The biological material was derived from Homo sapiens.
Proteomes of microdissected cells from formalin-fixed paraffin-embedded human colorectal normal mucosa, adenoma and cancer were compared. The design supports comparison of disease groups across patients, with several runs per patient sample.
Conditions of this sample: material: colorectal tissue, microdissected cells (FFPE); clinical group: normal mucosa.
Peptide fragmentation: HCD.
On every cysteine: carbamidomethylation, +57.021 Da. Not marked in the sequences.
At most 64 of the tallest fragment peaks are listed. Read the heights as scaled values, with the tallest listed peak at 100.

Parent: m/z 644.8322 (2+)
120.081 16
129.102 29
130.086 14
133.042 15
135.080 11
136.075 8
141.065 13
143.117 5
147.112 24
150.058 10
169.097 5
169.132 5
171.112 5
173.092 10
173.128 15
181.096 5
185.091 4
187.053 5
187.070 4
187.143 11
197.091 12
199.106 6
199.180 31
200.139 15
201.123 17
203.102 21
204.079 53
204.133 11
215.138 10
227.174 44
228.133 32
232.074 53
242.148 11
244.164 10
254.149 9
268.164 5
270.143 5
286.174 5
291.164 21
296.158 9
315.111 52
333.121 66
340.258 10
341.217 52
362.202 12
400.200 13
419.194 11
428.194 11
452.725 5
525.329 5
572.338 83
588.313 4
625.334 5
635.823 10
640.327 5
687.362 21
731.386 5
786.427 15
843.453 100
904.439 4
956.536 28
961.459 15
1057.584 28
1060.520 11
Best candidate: CATIGVDPLASGK
Assignment confidence: 99%
Modified residues: only the fixed ones | Theoretical neutral mass: 1287.6493 Da | Error: +0.4 ppm | Explained intensity: 60% | From protein: Vacuolar-sorting protein SNF8 (SNF8, Q96H20) | Location: 72-84 | Precursor neutral mass: 1287.650 Da
Fragment matches: 843.45 (y9+) | 572.34 (y6+) | 333.12 (b3+) | 232.07 (b2+) | 204.08 (a2+) | 315.11 (b3-H2O+) | 129.10 (y1-H2O+) | 956.54 (y10+) | 1057.58 (y11+) | 147.11 (y1+) | 687.36 (y7+) | 291.16 (y3+) | 133.04 (a1+) | 786.43 (y8+) | 130.09 (y1-NH3+) | 362.20 (y4+) | 428.19 (b4-H2O+) | 204.13 (y2+) | 187.14 (internal-TI-CO) | 635.82 (precursor-H2O++) | 215.14 (internal-TI) | 173.09 (internal-AT) | 268.16 (internal-ATI-H2O) | 286.17 (internal-ATI) | 171.11 (internal-IG) | 143.12 (internal-IG-CO)